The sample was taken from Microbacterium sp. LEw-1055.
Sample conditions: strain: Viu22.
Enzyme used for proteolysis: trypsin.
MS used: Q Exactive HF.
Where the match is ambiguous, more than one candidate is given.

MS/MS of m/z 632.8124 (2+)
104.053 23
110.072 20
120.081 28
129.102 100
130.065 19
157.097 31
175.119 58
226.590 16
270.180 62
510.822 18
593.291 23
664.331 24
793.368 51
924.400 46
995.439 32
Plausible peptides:
* GVLAMEAMWTR | high, 99%
Calculated monoisotopic mass: 1263.6104 Da | Cleavages seen: 7 of 10 | Precursor neutral mass: 1263.610 Da
Labelled peaks:
mz,ion
175.119,y1
593.291,y4
664.331,y5
793.368,y6
924.400,y7
995.439,y8
157.097,b2
270.180,b3
129.102,a2
104.053,immonium M